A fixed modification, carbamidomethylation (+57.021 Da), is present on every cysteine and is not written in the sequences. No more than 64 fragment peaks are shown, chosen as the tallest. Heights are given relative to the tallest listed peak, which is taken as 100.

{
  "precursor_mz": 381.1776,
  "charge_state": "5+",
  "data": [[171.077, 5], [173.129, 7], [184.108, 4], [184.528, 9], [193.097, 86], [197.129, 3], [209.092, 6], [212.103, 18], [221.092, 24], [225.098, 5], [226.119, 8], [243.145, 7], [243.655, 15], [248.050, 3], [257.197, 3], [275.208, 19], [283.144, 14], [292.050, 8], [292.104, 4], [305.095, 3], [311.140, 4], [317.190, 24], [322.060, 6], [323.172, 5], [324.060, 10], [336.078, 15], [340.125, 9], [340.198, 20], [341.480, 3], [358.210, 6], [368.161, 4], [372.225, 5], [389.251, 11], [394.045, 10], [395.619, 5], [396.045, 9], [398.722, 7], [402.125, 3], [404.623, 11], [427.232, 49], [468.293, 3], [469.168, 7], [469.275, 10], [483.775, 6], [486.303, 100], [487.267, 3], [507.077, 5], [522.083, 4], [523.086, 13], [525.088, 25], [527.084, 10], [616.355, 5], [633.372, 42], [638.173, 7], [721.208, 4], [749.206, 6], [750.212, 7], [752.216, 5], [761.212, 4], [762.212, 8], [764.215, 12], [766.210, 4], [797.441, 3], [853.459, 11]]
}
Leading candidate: HSDELTSLLGYFPNKK and an iron(III) ion in place of three protons (+52.911 Da), position not fixed by the fragments, probability 0.90
From protein: DNA repair protein RAD50 (RAD50, Q92878); Residues: 559-574
Peak assignments: y(4) = 486.30; int(GY-CO) = 193.10; y(7)++ = 427.23; y(5) = 633.37; int(GY) = 221.09; y(5)++ = 317.19; int(PNK) = 340.20; y(2) = 275.21; int(PN) = 212.10; y(4)++ = 243.66; int(YF-CO) = 283.14; y(3) = 389.25; y(7) = 853.46; y(4)-NH3 = 469.28; b(3) = 340.13; int(NK) = 243.15; y(6)++ = 398.72; y(8)++ = 483.78; y(3)-NH3 = 372.23; b(2) = 225.10; b(4) = 522.08; int(YF) = 311.14; int(PN-CO) = 184.11; int(GYF) = 368.16; y(4)-H2O = 468.29; int(FPNK) = 487.27; y(2)-H2O = 257.20

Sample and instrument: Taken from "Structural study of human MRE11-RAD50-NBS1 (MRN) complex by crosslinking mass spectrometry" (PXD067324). The sample comes from Homo sapiens. Recorded for this sample: material: purified recombinant MRN complex with ATM and DNA; strain: Expi293F (expression host); treatment: BS3 crosslinking with 80 bp dsDNA, ATP and ATM; extract: in-gel trypsin digest. Proteins were proteolysed with trypsin. The experiment used Orbitrap Exploris 480 as its mass spectrometer. These are deconvoluted peaks, so an ion of higher charge, the precursor included, can appear at its 1+ m/z.